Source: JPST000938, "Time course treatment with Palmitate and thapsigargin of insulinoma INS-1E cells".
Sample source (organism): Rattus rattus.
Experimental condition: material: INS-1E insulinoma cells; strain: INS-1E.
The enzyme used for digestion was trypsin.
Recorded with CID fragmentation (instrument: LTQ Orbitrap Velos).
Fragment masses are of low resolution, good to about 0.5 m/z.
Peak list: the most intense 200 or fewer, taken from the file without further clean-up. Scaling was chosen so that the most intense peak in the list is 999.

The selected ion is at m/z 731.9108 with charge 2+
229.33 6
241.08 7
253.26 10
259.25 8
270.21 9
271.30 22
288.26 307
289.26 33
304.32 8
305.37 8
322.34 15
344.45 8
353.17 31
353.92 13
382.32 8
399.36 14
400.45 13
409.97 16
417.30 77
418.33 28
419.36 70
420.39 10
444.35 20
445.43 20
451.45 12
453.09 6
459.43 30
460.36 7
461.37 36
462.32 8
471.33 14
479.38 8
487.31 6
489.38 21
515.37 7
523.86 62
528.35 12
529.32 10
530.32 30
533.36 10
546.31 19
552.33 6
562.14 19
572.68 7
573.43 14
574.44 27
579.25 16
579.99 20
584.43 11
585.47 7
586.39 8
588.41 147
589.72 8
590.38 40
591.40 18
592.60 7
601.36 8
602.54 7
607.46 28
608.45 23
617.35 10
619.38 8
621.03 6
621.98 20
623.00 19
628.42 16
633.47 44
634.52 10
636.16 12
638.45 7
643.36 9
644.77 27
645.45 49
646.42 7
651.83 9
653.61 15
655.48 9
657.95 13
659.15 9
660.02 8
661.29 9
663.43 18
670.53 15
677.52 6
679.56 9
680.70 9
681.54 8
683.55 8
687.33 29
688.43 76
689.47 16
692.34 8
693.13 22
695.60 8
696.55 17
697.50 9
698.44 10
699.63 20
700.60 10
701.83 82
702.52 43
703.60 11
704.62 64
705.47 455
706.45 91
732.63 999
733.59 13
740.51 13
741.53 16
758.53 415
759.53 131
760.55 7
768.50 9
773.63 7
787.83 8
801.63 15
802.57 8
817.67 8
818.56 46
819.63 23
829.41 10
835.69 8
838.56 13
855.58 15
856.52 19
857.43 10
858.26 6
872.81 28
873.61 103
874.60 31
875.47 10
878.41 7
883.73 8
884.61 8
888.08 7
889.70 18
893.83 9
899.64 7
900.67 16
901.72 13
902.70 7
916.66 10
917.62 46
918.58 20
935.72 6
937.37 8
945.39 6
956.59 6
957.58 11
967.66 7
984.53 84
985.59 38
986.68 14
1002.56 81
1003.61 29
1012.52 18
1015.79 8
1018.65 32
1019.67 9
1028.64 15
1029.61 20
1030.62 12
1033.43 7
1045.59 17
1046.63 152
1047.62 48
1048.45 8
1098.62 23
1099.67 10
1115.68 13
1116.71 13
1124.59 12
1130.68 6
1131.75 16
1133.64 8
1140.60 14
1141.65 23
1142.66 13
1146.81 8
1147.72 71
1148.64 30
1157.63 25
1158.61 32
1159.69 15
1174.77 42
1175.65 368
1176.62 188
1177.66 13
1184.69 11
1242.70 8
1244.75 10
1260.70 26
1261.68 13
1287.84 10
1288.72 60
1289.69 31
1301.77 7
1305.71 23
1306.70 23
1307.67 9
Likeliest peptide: [iTRAQ8plex]-REDLVEEIR (0.99)
PTMs: an iTRAQ 8-plex tag on the N-terminus
Chemical formula: C55[13C]7H107N18[15N]O21
Theoretical neutral mass: 1461.8094 Da
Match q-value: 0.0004
Residues whose order the peaks leave open: none
Marked peaks:
y2	288.26
y3	417.30
y3 iso1	418.33
b1	461.37
b1 iso1	462.32
b6²⁺	523.86
y4-H2O	528.35
y4	546.31
b2-NH3	573.43
b7²⁺	588.41
b2	590.38
b2 iso1	591.40
y5-NH3	628.42
y5	645.45
y5 iso1	646.42
b3-NH3	688.43
b3-NH3 iso1	689.47
b3	705.47
b3 iso1	706.45
y6-H2O	740.51
y6	758.53
y6 iso1	759.53
b4	818.56
b4 iso1	819.63
y7-NH3	856.52
y7-NH3 iso1	857.43
y7	873.61
y7 iso1	874.60
b5-NH3	900.67
b5	917.62
b5 iso1	918.58
y8-H2O	984.53
y8	1002.56
y8 iso1	1003.61
b6-H2O	1028.64
b6-NH3	1029.61
b6-NH3 iso1	1030.62
b6	1046.63
b6 iso1	1047.62
a7	1147.72
b7-H2O	1157.63
b7	1175.65
b7 iso1	1176.62
b8	1288.72
b8 iso1	1289.69